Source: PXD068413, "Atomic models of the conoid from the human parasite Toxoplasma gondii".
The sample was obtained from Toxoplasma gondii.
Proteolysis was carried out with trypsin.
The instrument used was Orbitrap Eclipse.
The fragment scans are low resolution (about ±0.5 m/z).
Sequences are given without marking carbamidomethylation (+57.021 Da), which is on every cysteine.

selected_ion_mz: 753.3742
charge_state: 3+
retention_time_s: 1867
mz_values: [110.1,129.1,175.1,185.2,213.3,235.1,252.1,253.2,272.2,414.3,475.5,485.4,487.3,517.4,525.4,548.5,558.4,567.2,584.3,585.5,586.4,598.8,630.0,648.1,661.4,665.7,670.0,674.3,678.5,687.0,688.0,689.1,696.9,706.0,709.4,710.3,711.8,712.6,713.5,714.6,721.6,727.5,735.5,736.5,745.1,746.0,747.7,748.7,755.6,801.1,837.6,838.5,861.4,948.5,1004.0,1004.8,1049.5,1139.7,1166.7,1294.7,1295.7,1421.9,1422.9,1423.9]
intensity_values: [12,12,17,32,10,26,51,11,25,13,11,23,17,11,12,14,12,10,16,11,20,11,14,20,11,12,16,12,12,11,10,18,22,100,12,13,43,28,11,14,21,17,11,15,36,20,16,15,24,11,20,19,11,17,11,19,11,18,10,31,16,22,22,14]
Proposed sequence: NHPFQNVPGTSETQHVAPAAR
Match confidence: fairly high, 90%
Theoretical neutral mass: 2257.0988 Da | Bond coverage: 6 of 20 | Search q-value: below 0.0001 | Protein: RING-type domain-containing protein (TGME49_236270, S8G4T7) | Position in protein: 21-41 | Taxon: Toxoplasma gondii
Peaks accounted for:
y4	414.3
y5	485.4
y7	721.6
y11	1166.7
y14	1421.9
y14^2	711.8
y19^3	670.0
b2	252.1
b7	837.6
y1 or b3^2	175.1
y6 or y11^2	584.3
prec-H2O^3	747.7
imm(H)	110.1
y14 M+1	1422.9